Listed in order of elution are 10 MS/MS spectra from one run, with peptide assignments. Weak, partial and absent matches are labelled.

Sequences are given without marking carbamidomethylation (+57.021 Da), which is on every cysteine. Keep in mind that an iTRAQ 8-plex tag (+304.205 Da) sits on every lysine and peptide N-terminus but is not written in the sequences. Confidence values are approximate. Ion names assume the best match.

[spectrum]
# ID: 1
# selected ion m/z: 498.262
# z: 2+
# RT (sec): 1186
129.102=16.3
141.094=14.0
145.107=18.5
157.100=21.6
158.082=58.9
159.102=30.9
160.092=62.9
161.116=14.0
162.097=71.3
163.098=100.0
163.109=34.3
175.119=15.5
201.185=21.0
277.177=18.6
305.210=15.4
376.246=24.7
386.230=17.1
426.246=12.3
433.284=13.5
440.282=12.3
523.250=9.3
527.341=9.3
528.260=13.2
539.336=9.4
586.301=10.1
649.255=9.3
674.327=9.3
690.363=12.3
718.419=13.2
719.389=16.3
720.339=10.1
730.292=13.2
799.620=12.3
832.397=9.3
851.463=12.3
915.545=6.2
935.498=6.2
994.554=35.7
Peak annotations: nothing assigned
Leading candidate: none found

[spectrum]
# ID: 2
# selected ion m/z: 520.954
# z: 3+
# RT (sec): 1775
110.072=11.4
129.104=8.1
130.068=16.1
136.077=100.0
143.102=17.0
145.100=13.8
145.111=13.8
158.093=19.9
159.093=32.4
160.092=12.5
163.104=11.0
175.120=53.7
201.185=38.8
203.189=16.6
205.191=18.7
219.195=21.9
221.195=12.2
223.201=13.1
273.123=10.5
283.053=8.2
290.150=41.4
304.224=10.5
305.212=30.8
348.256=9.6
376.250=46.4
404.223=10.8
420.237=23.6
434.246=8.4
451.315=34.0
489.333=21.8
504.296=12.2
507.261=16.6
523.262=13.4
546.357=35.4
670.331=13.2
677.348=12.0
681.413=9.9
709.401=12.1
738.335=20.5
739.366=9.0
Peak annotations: nothing assigned
Leading candidate: unidentified

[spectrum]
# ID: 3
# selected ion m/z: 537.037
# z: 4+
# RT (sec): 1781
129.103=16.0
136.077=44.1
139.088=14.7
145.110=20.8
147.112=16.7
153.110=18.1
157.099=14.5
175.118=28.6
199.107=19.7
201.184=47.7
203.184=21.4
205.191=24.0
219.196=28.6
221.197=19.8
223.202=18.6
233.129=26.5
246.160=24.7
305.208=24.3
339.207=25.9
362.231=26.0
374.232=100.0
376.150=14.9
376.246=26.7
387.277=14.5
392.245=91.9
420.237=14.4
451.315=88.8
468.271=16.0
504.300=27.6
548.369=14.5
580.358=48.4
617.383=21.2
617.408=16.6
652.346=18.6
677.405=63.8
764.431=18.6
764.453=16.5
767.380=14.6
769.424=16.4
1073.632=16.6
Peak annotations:
136.077: Y immonium
339.207: y3²⁺
376.150: int(PYD)
392.245: b1
451.315: y1
580.358: y2
652.346: y9-H2O²⁺
677.405: y3
764.453: y4
767.380: b4
Leading candidate: SPYDGDESLLSPEK
Reliability: likely, 80%

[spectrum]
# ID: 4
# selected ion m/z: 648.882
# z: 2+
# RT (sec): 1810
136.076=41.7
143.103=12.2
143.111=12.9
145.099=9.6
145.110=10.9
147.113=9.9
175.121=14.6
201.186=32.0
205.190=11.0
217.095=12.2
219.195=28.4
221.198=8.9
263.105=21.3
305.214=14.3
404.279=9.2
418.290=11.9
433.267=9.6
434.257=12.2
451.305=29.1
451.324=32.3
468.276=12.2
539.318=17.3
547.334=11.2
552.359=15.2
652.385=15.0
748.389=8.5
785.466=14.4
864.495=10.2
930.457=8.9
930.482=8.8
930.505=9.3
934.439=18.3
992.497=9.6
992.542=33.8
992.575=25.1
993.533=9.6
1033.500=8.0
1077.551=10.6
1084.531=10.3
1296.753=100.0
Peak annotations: nothing assigned
Leading candidate: not identified

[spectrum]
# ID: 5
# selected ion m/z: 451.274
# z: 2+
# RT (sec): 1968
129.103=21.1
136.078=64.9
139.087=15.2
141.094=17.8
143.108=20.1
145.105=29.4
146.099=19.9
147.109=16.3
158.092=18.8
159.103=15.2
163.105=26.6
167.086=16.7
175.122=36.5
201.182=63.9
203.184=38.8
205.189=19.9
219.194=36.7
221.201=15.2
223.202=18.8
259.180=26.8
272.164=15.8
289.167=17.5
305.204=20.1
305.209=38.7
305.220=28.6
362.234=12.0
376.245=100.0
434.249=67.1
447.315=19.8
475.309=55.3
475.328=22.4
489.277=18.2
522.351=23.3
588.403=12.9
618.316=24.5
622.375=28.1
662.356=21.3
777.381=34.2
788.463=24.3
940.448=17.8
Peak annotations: nothing assigned
Leading candidate: no reliable match

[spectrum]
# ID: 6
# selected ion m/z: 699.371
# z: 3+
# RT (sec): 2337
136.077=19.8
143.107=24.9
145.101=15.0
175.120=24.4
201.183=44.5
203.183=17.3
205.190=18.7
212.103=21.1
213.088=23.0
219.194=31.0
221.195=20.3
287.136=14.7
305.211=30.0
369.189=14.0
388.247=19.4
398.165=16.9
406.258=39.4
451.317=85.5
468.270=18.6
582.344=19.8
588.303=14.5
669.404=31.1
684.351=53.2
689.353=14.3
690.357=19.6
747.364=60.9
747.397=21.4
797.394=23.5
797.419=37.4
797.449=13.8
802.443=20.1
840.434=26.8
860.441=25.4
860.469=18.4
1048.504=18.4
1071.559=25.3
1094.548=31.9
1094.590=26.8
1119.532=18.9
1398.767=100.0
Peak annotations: nothing assigned
Leading candidate: no reliable match

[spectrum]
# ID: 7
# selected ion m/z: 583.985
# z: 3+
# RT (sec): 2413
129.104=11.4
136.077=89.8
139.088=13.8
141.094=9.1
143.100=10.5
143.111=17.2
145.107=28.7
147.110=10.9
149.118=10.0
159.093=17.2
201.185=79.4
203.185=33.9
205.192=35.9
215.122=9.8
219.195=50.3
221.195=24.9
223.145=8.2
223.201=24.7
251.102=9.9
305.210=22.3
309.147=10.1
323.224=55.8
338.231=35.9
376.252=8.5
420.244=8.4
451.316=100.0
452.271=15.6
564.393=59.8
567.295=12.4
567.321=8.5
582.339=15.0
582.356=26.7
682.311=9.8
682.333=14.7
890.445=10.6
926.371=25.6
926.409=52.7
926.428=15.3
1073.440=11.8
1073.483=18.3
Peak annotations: nothing assigned
Leading candidate: no reliable match

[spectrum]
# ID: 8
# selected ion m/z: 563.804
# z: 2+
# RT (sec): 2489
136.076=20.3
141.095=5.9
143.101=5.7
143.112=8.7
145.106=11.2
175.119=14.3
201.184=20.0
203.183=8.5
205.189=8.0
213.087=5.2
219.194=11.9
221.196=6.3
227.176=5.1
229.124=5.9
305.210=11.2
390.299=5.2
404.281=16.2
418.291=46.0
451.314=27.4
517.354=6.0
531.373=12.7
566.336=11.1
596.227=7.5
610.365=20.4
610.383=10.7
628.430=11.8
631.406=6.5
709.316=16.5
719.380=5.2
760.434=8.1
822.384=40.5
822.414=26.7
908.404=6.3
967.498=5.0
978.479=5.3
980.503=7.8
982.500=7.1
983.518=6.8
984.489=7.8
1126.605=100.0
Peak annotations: nothing assigned
Leading candidate: unassigned

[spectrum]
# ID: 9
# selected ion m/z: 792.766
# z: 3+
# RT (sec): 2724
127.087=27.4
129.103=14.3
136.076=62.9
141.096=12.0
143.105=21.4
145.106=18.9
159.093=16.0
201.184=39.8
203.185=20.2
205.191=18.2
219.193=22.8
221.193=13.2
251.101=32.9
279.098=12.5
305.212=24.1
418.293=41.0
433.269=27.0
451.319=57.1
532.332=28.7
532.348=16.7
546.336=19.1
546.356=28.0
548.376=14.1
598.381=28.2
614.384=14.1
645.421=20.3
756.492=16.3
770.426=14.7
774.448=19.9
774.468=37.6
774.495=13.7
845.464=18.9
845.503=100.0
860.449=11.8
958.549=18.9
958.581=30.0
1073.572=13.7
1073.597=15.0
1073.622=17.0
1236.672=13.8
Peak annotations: nothing assigned
Leading candidate: unassigned

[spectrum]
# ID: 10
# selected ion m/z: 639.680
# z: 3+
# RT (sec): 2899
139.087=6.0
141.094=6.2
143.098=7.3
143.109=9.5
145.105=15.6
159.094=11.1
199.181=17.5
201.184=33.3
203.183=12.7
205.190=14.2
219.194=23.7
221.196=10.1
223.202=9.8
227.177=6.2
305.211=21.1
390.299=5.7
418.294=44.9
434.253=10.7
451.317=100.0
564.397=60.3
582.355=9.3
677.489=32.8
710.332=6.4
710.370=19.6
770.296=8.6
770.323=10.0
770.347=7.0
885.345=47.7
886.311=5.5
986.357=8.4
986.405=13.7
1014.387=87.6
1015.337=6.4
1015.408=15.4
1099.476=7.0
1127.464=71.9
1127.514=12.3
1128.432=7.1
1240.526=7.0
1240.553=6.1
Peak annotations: nothing assigned
Leading candidate: unidentified

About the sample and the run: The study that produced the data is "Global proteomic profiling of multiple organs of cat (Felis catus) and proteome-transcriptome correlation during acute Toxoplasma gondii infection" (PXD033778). Source species: Felis catus. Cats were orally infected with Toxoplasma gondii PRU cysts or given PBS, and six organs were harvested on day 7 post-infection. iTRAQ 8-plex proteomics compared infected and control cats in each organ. Digestion enzyme: trypsin. The data come from TripleTOF 5600.